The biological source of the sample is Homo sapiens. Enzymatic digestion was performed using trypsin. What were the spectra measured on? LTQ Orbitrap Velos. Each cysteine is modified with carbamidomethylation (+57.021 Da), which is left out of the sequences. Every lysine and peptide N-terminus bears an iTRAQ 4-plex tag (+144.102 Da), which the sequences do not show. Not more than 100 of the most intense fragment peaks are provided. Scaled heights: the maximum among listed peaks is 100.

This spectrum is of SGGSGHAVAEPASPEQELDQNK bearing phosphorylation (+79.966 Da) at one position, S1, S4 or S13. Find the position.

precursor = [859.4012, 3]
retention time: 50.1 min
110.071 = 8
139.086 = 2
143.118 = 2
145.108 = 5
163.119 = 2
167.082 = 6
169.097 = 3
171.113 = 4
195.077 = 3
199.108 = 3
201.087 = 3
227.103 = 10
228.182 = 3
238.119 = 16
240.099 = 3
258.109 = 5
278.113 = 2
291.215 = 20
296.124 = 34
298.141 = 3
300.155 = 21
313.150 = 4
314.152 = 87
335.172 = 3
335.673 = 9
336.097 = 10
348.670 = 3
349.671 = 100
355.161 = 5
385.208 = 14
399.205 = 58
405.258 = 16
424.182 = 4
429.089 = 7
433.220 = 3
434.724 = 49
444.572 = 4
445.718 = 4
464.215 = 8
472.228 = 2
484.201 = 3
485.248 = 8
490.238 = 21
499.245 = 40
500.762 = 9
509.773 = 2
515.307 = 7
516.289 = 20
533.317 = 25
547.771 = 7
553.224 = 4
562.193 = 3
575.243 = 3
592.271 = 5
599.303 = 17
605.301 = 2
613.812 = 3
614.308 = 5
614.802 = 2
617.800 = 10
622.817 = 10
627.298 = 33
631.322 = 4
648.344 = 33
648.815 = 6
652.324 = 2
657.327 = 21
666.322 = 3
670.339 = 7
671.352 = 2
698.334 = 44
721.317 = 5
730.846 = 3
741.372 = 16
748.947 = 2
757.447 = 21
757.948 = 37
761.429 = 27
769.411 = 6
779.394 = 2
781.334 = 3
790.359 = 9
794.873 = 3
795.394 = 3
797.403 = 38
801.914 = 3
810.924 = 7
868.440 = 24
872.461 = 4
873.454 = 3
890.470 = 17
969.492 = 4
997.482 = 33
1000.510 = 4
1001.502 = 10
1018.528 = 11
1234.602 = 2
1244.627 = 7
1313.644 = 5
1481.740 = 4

The modified residue is S13: SGGSGHAVAEPAS[+79.9663]PEQELDQNK. The site that agrees with b6++ at 314.152, b7++ at 349.671 and b8++ at 399.205 is S13 and not S4. Judged by b6++ at 314.152, b7++ at 349.671 and b8++ at 399.205, the fit is to S13 and not to S1.

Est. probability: 99%
Assignments: 110.07 imm(H), 143.12 internal-AV-CO, 145.11 cleaved tag, 169.10 internal-PA, 171.11 internal-AV, 199.11 internal-EP-CO, 201.09 internal-AE, 227.10 internal-EP, 240.10 internal-EQ-H2O, 258.11 internal-EQ, 291.22 y1+, 298.14 internal-AEP, 300.16 internal-VAE, 314.15 b6++, 336.10 internal-PAS[+79.9663], 349.67 b7++, 355.16 internal-PEQ, 399.21 b8++, 405.26 y2+, 433.22 b4+, 434.72 b9++, 472.23 b5-H2O+, 484.20 internal-PEQE, 490.24 b5+, 499.25 b10++, 500.76 y7-H2O++, 509.77 y7++, 515.31 y3-H2O+, 516.29 y3-NH3+, 533.32 y3+, 547.77 b11++, 562.19 internal-PAS[+79.9663]PE, 599.30 a6+, 613.81 y9-H2O++, 614.31 y9-NH3++, 614.80 y9-NH3++ iso1, 617.80 b13-H3PO4++, 622.82 y9++, 627.30 b6+, 631.32 y4-NH3+, 648.34 y4+, 657.33 y10-H3PO4++, 666.32 b14-H3PO4++, 670.34 a7+, 671.35 a7+ iso1, 698.33 b7+, 730.85 b15-H3PO4++, 741.37 y12-H3PO4++, 761.43 y5+, 769.41 a8+, 779.39 b8-H2O+, 790.36 y12++, 794.87 b16-H3PO4++, 797.40 b8+, 868.44 b9+, 872.46 y6-H2O+, 873.45 y6-H2O+ iso1, 890.47 y6+, 969.49 a10+, 997.48 b10+, 1000.51 y7-H2O+, 1001.50 y7-NH3+, 1018.53 y7+, 1234.60 b13-H3PO4+, 1244.63 y9+, 1313.64 y10-H3PO4+, 1481.74 y12-H3PO4+